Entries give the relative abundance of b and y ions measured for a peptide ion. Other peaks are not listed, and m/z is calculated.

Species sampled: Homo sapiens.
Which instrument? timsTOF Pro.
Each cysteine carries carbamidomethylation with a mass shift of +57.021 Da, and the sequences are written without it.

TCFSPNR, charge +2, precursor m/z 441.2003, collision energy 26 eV
262.086	28	b2
289.162	19	y2
386.215	49	y3
473.247	100	y4
620.315	75	y5
780.346	42	y6

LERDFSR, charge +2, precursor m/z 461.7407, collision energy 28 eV
399.235	29	b3
409.219	29	y3
524.246	16	y4
661.330	100	b5
680.347	48	y5
748.362	18	b6

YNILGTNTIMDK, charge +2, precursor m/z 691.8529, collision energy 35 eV
262.140	45	y2
278.114	89	b2
391.198	50	b3
393.180	35	y3
504.282	25	b4
506.264	36	y4
561.303	43	b5
607.312	19	y5
721.355	22	y6
822.403	34	y7
879.424	100	y8
992.508	62	y9
1105.592	47	y10
1219.635	21	y11

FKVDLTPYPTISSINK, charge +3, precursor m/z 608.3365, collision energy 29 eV
261.156	49	y2
375.239	27	b3
430.248	100	y8++
461.272	27	y4
490.266	34	b4
548.304	23	y5
603.350	31	b5
661.388	29	y6
704.398	36	b6
762.436	23	y7
801.451	18	b7
859.488	28	y8
964.514	37	b8
1022.552	27	y9

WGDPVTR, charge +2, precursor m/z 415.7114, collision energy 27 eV
276.167	31	y2
359.135	2	b3
375.235	12	y3
472.288	100	y4
587.315	35	y5
644.336	59	y6

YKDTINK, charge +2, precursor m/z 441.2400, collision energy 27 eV
261.156	100	y2
374.240	60	y3
407.193	82	b3
590.314	65	y5
718.409	40	y6

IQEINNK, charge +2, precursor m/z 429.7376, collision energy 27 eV
484.277	44	b4
488.283	63	y4
617.325	100	y5
712.362	27	b6
745.384	60	y6